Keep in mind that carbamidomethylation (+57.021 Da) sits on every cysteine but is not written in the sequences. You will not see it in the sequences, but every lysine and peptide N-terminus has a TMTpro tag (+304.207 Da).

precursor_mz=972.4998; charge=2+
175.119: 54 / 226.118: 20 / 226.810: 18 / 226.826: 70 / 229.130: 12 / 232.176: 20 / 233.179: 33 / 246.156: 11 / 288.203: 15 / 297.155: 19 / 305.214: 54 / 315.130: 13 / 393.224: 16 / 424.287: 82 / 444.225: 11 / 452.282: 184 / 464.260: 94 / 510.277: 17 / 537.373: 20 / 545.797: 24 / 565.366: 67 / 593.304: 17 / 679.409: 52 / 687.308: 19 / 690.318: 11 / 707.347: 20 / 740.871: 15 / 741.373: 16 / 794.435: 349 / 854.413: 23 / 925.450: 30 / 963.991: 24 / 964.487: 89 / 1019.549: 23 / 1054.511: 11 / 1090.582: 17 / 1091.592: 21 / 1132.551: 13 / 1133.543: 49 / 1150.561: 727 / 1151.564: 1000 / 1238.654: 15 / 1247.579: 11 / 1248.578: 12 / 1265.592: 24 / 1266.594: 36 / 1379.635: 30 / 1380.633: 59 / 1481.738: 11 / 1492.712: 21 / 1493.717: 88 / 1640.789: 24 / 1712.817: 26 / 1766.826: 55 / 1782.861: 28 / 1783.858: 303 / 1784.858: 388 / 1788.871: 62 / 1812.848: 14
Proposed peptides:
1. FLNDPQAFNEAFAR - 99%
Modifications: only the fixed ones
Calculated mass: 1942.9862 Da
Precursor error: -0.6 ppm
Explained intensity: 69%
Cleavages seen: 12 of 13
Neutral mass: 1942.985 Da
Residues whose order the peaks leave open: P5-Q6
Peak labels:
ion	m/z
y1	175.119
int PQ	226.118
y2-NH3	229.130
y2	246.156
int PQA	297.155
cleaved tag	305.214
int NEA	315.130
y3	393.224
a1	424.287
int PQAF	444.225
b1	452.282
y4	464.260
a2	537.373
b2	565.366
y5	593.304
b3	679.409
int PQAFNE	687.308
y12²⁺	690.318
y6	707.347
b4	794.435
y7	854.413
y8	925.450
precursor-NH3²⁺	963.991
b6	1019.549
b7	1090.582
b7+i	1091.592
y10-H2O	1132.551
y10-NH3	1133.543
y10	1150.561
y10+i	1151.564
y11-H2O	1247.579
y11-H2O+i	1248.578
y11	1265.592
y11+i	1266.594
y12	1379.635
y13	1492.712

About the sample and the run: Enzyme used for proteolysis: trypsin. Analysis was carried out on Orbitrap Fusion Lumos.